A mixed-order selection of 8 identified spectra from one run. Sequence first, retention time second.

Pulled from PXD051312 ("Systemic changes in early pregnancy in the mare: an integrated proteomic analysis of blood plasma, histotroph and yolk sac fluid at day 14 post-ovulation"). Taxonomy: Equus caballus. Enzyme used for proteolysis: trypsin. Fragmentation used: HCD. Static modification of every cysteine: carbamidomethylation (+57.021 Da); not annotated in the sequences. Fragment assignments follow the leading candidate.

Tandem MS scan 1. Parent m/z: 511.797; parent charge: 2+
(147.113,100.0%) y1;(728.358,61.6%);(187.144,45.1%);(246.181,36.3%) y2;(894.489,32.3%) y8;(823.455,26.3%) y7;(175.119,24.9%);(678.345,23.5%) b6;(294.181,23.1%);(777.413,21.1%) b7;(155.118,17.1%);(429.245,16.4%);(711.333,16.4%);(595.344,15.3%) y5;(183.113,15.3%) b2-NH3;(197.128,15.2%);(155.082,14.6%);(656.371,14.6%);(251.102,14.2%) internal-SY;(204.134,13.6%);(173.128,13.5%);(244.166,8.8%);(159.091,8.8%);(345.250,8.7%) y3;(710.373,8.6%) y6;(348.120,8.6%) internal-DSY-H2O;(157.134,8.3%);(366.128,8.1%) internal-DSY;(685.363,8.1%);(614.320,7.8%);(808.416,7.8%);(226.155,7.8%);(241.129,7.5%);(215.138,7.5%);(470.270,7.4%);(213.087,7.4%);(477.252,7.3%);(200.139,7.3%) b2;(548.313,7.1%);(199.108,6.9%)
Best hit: KALDSYVVK
Confidence: high, 99%
Not ruled out: nothing close
RT (min): 33.7

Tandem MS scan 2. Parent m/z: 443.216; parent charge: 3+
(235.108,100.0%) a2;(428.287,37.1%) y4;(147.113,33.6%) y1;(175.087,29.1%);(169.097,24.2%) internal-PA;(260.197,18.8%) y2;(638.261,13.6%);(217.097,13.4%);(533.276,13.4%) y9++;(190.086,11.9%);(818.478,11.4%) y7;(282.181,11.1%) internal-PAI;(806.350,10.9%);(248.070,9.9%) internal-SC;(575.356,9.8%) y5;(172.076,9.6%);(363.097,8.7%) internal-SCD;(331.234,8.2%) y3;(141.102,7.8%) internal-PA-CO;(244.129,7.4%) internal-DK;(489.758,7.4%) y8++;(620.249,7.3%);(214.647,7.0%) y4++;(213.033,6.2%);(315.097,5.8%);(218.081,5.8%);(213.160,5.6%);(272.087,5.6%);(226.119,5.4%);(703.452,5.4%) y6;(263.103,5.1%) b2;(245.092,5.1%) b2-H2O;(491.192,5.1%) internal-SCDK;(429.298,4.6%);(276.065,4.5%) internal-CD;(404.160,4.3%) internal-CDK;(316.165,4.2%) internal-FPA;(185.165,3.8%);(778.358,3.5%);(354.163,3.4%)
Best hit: DFSCDKFPAIK
Confidence: high, 99%
Not ruled out: nothing close
RT (min): 57.3

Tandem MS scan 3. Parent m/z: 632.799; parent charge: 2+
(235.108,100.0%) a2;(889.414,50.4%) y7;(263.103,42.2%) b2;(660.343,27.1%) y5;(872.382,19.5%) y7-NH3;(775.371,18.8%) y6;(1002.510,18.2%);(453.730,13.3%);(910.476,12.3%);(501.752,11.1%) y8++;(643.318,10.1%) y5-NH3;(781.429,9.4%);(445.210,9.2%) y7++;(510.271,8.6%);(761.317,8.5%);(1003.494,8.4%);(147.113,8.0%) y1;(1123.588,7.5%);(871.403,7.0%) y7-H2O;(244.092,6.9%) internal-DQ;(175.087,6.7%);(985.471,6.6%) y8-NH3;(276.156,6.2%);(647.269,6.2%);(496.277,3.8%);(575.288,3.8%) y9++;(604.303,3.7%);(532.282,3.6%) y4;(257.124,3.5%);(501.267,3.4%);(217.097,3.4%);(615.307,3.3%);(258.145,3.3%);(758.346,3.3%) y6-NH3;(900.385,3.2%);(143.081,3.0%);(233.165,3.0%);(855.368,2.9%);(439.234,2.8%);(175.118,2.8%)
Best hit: DFLNDQNRDK
Confidence: high, 99%
Not ruled out: nothing close
RT (min): 31.0

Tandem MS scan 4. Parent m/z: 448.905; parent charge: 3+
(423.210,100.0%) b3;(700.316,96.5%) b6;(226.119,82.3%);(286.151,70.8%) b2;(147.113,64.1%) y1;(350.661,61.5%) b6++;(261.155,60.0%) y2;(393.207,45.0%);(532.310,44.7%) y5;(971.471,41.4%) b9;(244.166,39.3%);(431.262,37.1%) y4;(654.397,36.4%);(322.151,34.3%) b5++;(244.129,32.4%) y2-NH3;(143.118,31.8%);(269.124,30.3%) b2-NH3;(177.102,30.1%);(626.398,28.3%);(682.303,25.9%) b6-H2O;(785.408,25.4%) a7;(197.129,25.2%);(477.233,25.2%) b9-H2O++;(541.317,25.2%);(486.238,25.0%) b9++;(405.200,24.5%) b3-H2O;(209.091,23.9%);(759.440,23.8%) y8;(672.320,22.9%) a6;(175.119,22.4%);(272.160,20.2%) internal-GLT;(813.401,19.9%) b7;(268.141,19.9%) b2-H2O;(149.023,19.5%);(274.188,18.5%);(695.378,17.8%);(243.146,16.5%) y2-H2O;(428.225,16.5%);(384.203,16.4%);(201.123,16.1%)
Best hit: ERHYGGLTGLNK
Confidence: high, 99%
Not ruled out: nothing close
RT (min): 29.0

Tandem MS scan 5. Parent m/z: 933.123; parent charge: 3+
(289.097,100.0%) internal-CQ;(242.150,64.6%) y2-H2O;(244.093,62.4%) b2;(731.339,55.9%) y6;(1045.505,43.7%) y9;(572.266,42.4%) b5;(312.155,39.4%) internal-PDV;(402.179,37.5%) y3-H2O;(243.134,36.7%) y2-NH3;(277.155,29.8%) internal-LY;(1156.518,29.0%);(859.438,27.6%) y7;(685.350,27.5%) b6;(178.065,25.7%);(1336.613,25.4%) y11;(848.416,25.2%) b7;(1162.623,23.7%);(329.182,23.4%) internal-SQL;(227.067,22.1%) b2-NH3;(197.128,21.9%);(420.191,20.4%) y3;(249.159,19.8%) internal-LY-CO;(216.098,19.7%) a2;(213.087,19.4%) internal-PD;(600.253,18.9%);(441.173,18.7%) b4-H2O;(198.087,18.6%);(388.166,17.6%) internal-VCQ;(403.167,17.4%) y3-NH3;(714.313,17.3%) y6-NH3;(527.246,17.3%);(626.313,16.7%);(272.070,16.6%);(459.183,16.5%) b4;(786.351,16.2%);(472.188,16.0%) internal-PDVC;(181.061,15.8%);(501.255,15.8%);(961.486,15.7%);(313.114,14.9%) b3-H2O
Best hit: DQSQLLYLVCQLYQGEKPDVCQL
Confidence: high, 99%
Not ruled out: nothing close
RT (min): 105.0

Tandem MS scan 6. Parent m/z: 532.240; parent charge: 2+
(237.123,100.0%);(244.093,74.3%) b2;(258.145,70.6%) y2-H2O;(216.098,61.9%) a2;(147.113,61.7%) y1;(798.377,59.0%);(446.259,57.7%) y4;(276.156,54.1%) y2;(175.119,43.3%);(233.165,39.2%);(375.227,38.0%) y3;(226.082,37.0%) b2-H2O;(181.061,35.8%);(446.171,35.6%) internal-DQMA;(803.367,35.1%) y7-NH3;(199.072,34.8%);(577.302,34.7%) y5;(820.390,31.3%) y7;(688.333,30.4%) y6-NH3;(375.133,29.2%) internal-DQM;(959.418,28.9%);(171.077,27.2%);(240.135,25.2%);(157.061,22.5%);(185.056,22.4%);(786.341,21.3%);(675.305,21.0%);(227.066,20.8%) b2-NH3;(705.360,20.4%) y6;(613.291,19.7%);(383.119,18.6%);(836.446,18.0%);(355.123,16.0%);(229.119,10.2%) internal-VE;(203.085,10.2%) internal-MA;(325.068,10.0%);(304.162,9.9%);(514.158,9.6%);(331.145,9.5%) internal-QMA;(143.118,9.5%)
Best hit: NEDQMAVEK
Confidence: high, 99%
Not ruled out: nothing close
RT (min): 24.0

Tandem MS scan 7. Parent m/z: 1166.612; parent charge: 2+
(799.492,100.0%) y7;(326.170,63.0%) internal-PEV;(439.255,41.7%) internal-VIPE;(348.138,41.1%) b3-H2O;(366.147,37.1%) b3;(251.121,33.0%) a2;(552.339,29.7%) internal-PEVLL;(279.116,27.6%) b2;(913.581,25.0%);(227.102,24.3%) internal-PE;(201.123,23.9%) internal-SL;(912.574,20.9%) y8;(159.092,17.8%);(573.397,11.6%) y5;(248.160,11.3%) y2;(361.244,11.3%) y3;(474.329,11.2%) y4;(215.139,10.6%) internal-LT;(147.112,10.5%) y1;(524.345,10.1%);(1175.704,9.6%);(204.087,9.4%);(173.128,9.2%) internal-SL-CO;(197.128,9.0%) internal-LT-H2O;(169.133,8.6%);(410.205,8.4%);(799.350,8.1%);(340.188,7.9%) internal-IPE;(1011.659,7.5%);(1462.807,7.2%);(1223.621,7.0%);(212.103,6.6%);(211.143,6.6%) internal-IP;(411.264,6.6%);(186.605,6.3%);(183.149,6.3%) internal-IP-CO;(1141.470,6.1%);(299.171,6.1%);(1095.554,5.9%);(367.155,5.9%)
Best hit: MFSLSGTFGTEYVIPEVLLTK
Confidence: high, 99%
Not ruled out: nothing close
RT (min): 103.5

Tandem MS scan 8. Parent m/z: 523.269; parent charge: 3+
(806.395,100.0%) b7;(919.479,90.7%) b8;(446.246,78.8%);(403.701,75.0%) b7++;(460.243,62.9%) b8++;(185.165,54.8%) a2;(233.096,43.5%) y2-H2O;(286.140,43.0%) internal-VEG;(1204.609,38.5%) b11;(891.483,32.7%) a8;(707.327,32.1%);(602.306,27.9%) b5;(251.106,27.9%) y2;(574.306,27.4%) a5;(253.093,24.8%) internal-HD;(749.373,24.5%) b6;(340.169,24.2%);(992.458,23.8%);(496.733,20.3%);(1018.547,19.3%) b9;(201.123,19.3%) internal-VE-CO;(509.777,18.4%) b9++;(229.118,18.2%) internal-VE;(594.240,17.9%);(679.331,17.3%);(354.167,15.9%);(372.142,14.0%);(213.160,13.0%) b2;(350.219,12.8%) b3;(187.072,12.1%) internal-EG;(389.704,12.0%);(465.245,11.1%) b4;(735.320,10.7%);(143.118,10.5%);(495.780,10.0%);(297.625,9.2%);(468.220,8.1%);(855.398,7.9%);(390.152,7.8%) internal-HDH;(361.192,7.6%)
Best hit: VIHDHFGIVEGLMT
Confidence: high, 99%
Not ruled out: nothing close
RT (min): 76.0